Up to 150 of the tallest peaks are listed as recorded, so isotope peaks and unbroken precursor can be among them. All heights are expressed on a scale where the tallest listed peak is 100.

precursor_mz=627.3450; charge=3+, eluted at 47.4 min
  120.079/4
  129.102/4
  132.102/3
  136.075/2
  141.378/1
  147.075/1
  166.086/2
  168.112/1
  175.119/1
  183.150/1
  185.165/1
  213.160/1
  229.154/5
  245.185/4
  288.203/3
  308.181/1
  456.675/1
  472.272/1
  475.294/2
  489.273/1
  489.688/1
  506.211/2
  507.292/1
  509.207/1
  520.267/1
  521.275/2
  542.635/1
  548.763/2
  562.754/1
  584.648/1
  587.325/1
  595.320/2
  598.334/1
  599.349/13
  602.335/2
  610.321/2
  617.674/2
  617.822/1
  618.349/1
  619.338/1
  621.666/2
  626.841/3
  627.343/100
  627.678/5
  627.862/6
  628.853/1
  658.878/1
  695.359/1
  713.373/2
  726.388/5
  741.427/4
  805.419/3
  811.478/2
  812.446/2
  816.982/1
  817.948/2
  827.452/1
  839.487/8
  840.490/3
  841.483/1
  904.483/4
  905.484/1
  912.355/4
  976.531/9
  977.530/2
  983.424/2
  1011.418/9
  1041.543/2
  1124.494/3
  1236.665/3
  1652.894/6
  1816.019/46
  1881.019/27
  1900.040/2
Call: RDVLNQLHVQLM(+15.99)ELR
Estimated confidence: 99%
Calculated mass: 1879.0098 Da | Error: +1.8 ppm | Intensity explained: 45% | Backbone bonds with an ion: 9 of 14 | From protein: Extracellular sulfatase Sulf-2 (SULF2, Q8IWU5) | Location: 800-814 | Species: Homo sapiens | Measured neutral mass: 1879.013 Da | Order not fixed by the main ion series: R1-N5, M12-E13
Fragment annotation: 175.119 [y1 +R], 288.203 [y2 +L], 805.419 [y6], 904.483 [y7 +V], 1041.543 [y8 +H], 521.275 [y8^2], 598.334 [b5], 726.388 [b6 +Q], 839.487 [b7 +L], 976.531 [b8 +H], 602.335 [b10^2 +VQ], 658.878 [b11^2 +L], 741.427 [y6-64], 840.490 [y7-64], 811.478 [a7], 621.666 [parent-17^3], 627.343 [parent^3], 627.678 [parent^3 M+1], 905.484 [y7 M+1], 977.530 [b8 M+1]

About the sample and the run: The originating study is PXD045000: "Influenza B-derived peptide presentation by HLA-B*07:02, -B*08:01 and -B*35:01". Source species: Homo sapiens. Digestion enzyme: none used. Which instrument? Q Exactive.